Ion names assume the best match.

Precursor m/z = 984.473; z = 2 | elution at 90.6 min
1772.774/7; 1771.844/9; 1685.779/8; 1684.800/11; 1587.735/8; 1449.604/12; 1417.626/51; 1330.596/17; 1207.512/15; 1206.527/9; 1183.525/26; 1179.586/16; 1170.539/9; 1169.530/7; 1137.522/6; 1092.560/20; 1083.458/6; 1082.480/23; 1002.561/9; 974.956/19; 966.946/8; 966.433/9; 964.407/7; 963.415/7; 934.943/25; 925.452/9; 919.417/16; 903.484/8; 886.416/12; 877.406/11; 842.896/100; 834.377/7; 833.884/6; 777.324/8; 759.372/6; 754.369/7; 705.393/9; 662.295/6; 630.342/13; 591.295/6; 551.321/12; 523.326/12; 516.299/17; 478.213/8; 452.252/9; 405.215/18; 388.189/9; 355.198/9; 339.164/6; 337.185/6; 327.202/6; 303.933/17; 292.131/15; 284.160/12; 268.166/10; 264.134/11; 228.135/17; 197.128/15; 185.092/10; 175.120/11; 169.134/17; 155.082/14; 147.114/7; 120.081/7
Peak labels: y1 = 175.120; y4 = 516.299; y5 = 630.342; y7 = 919.417; y8 = 1082.480; y9 = 1183.525; y10 = 1330.596; y11 = 1417.626; y13 = 1587.735; y14 = 1684.800; y14^2 = 842.896; y15^2 = 886.416; y16^2 = 934.943; b2 = 197.128; b3 = 284.160; b6 = 551.321; y14-H2O^2 = 833.884; y14-NH3^2 = 834.377; y15-H2O^2 = 877.406; a2 = 169.134; a6 = 523.326; internal-PG = 155.082; internal-PS = 185.092; internal-PGI = 268.166; internal-SPGI = 355.198; internal-GISF = 405.215; internal-PSPGI = 452.252; imm F = 120.081
Peptide call: VPSPGISFTYC[+57.0215]ENPMIR (secure, 99%)
PTMs: carbamidomethylation on C11
Chemical formula: C87H134N22O26S2
Backbone bonds with an ion: 12 of 16
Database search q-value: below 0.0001
Measured neutral mass: 1966.931 Da
Residues whose order the peaks leave open: G5-I6, C11-E12, P14-I16

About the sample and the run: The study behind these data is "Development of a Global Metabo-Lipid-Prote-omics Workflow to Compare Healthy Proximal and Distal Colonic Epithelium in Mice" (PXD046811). The sample comes from Mus musculus. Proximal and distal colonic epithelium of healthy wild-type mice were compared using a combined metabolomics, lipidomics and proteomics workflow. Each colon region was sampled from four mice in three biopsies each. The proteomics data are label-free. Conditions of this sample: genotype: wild type; health: healthy. The enzyme used for digestion was trypsin. Precursors were fragmented using HCD; instrument: Q Exactive HF-X.